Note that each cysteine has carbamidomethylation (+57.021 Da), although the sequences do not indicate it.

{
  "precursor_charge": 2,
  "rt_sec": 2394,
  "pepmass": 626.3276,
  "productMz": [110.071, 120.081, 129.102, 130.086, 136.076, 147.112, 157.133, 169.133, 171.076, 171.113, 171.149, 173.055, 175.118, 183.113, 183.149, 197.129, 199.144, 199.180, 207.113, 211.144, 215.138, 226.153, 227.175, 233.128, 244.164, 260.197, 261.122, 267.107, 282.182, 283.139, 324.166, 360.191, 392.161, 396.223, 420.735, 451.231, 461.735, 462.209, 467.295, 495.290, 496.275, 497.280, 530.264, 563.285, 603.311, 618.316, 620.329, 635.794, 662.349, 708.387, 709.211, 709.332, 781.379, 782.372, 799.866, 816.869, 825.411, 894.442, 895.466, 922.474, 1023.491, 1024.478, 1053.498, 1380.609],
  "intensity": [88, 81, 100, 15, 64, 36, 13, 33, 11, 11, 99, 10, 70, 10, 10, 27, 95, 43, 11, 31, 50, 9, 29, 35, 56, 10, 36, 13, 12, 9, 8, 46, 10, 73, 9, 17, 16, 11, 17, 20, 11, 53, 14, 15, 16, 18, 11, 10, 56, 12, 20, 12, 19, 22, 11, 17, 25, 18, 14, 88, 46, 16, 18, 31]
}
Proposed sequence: VVMPYVSTMPK - 99%
Modified residues: none | Precursor mass error: +0.3 ppm | Matched intensity: 39% | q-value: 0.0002
Ion assignments: 129.102 is y1-H2O, 130.086 is y1-NH3, 136.076 is immonium Y, 147.112 is y1, 171.149 is a2, 199.144 is b2, 226.153 is y2-H2O, 244.164 is y2, 360.191 is internal PYV, 392.161 is internal MPY, 461.735 is y8^2+, 563.285 is y5, 662.349 is y6, 825.411 is y7, 922.474 is y8, 1053.498 is y9

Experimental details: The biological source of the sample is Apis mellifera. Enzyme: trypsin. Spectra were acquired on Q Exactive.